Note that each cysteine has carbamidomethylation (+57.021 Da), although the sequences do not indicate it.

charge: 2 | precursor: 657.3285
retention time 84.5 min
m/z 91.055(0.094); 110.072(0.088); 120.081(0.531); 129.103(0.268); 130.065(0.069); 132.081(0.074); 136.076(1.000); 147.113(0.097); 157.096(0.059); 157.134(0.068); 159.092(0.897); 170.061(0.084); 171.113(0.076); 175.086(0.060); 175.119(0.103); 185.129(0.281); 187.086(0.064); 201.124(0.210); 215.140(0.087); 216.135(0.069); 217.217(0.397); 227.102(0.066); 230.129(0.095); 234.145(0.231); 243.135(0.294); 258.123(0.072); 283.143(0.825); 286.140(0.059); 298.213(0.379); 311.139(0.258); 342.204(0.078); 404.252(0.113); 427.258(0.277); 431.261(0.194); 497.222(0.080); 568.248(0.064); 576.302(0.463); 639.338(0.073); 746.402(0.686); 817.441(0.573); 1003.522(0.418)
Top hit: YFWAGIGDGISK
Match confidence: 0.99
Alternative assignments: n/a
Mods: none
Elemental formula: C63H88N14O17
Error: -2.1 ppm
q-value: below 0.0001
From protein: Glycerol dehydrogenase (IGS65_001785, A0AAX1K409)
Protein positions: 163-174
Organism: Streptococcus mutans
Interpreted peaks: 147.11 (y1), 234.15 (y2), 404.25 (y4), 576.30 (y6), 746.40 (y8), 817.44 (y9), 1003.52 (y10), 311.14 (b2), 497.22 (b3), 568.25 (b4), 129.10 (y1-H2O), 216.14 (y2-H2O), 283.14 (a2), 171.11 (internal GI), 201.12 (internal IS), 230.13 (internal WA-CO), 258.12 (internal WA), 286.14 (internal IGD), 120.08 (F immonium), 136.08 (Y immonium), 159.09 (W immonium)

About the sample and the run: The sample was taken from Streptococcus mutans serotype C. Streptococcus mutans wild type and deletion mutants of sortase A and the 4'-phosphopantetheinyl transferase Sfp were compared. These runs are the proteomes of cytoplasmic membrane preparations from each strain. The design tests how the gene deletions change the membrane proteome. The sample: material: cytoplasmic membrane; medium: Terleckyj defined medium; genotype: sfp deletion. The proteins underwent trypsin digestion. Measured on Q Exactive HF.